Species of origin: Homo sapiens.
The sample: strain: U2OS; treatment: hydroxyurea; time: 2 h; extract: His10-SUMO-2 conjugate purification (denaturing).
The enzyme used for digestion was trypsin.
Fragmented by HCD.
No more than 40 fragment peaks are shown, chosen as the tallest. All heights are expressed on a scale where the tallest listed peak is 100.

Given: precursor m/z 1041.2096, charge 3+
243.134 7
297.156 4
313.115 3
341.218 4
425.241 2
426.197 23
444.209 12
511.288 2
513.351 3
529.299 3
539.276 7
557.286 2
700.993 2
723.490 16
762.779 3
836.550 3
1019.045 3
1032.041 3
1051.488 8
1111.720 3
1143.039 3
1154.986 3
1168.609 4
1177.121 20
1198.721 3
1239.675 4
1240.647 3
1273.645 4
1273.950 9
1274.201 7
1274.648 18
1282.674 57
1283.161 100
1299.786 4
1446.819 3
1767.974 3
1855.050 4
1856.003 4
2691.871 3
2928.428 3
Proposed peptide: IENSIPNPNGTESGTYFTSFQLPLPRIK picked at isotope +1
ID confidence: 90%
PTMs: none | Elemental formula: C141H218N36O44 | Backbone bonds with an ion: 11 of 27 | Taxon: Homo sapiens
Ion assignments: 513.35 y4, 723.49 y6, 1111.72 y9, 1198.72 y10, 1299.79 y11, 1446.82 y12, 1767.97 y15, 1177.12 y21 2+, 1282.67 y23 2+, 243.13 b2, 444.21 b4, 557.29 b5, 1168.61 y21-NH3 2+, 1273.65 y23-H2O 2+, 426.20 b4-H2O, 539.28 b5-H2O, 529.30 a5